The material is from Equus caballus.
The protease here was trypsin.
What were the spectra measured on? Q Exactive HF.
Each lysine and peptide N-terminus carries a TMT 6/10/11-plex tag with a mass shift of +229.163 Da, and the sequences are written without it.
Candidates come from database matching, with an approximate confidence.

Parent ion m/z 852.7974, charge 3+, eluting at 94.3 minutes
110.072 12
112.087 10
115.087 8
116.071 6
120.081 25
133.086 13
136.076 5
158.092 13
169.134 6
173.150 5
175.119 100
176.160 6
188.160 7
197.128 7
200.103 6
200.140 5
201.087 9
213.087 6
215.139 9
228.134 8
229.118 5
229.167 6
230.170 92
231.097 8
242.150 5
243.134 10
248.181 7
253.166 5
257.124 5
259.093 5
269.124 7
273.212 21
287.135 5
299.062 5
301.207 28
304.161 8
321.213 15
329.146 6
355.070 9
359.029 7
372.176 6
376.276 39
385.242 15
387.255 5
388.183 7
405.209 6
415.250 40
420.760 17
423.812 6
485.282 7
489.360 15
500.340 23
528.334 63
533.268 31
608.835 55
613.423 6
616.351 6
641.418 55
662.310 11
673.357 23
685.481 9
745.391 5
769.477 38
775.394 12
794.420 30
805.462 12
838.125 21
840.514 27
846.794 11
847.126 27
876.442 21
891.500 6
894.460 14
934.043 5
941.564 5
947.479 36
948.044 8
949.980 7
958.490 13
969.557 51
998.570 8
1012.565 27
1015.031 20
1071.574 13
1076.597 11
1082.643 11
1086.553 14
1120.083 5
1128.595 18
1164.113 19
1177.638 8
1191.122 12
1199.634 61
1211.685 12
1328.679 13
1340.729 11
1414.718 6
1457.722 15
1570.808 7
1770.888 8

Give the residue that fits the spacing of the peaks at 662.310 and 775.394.
The observed gap, 113.084, agrees with the residue mass of leucine or isoleucine (L/I), 113.084.

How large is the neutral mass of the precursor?
2555.370 Da, i.e. (m/z − 1.00728) × 3.

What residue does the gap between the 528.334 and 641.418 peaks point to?
gap=113.084; residue=leucine or isoleucine (L/I); residue mass=113.084

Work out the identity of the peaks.
175.119 y1 +R, 304.161 y2 +E, 405.209 y3 +T, 533.268 y4 +Q, 662.310 y5 +E, 775.394 y6 +L, 876.442 y7 +T, 947.479 y8 +A, 608.835 y10++ +LR, 673.357 y11++ +E, 794.420 y13++ +IE, 894.460 y15++ +AE, 958.490 y16++ +Q, 1015.031 y17++ +L, 1071.574 y18++ +L, 1128.595 y19++ +N, 301.207 b1 +A, 415.250 b2 +N, 528.334 b3 +L, 641.418 b4 +L, 769.477 b5 +Q, 840.514 b6 +A, 969.557 b7 +E, 1082.643 b8 +I, 1211.685 b9 +E, 1340.729 b10 +E, 805.462 b12++ +LR, 891.500 b14++ +AT, 948.044 b15++ +L, 1012.565 b16++ +E, 1076.597 b17++ +Q, 158.092 y1-NH3, 287.135 y2-NH3, 388.183 y3-NH3, 1086.553 y9-NH3, 1199.634 y10-NH3, 1328.679 y11-NH3, 1457.722 y12-NH3, 1570.808 y13-NH3, 1770.888 y15-NH3, 949.980 y16-NH3++, 1120.083 y19-NH3++, 273.212 a1, 387.255 a2, 500.340 a3, 613.423 a4, 941.564 a7, 846.794 parent-H2O+++, 847.126 parent-NH3+++, 197.128 internal TL-H2O, 200.103 internal QA, 200.140 internal NL-CO, 201.087 internal AE, 213.087 internal TE-H2O, 215.139 internal TL, 228.134 internal NL, 231.097 internal TE, 242.150 internal LQ, 243.134 internal EI, 259.093 internal EE, 329.146 internal QAE, 372.176 internal EIE, 112.087 R-NH3 immonium, 230.170 cleaved tag

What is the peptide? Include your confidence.
ANLLQAEIEELRATLEQTER (0.99)

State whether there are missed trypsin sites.
Yes, 1; the enzyme did not cut after R12.

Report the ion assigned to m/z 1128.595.
The peak at m/z 1128.595 is assigned to y19++, which represents the last 19 residues (NLLQAEIEELRATLEQTER), charge 2+.

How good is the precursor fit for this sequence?
The theoretical m/z is 852.7992, which gives an error of -2.1 ppm.

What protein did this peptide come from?
Myosin-2 (MYH2, Q8MJV1), residues 1680 to 1699; number of other genes with the same peptide: 1.